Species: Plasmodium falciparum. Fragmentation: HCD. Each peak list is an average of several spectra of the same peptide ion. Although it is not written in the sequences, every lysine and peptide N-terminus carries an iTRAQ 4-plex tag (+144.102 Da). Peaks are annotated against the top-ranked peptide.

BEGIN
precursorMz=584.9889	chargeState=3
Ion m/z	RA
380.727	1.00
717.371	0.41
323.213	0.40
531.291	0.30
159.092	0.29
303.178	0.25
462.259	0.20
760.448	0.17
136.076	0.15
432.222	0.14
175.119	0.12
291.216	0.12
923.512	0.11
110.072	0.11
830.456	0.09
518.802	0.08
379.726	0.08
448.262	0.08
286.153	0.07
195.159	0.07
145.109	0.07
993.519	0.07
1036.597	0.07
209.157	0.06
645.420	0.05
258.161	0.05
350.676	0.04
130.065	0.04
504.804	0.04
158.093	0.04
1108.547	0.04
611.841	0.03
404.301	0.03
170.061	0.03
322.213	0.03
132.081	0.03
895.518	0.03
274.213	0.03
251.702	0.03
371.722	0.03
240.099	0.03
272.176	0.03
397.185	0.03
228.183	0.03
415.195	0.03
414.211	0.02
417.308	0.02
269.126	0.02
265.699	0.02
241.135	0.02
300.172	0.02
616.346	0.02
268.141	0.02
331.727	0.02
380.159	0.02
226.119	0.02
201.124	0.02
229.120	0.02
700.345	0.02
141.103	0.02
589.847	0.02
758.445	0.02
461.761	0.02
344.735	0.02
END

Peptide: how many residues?
The peptide is 11 residues long.

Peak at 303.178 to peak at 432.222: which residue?
Gap of 129.044 observed, consistent with residue mass 129.043 for glutamate (E).

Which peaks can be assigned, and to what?
136.076 is Imm-Y; 145.109 is cleaved tag; 158.093 is y1-NH3; 159.092 is Imm-W; 175.119 is y1; 201.124 is internal ID-CO; 209.157 is b1²⁺; 229.120 is internal ID; 265.699 is b2²⁺; 272.176 is internal LW-CO; 286.153 is y2-NH3; 300.172 is internal LW; 303.178 is y2; 323.213 is b3²⁺; 350.676 is y5-NH3²⁺; 371.722 is b4-H2O²⁺; 380.727 is b4²⁺; 414.211 is y3-H2O; 415.195 is y3-NH3; 417.308 is b1; 432.222 is y3; 462.259 is b5²⁺; 518.802 is b6²⁺; 531.291 is y4; 611.841 is b7²⁺; 645.420 is b3; 700.345 is y5-NH3; 717.371 is y5; 760.448 is b4; 830.456 is y6; 895.518 is a5; 923.512 is b5; 993.519 is y7; 1036.597 is b6; 1108.547 is y8

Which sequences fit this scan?
KIDDYLWVEQR (almost certain, 99%)

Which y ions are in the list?
y1, y2, y3, y4, y5, y6, y7 and y8.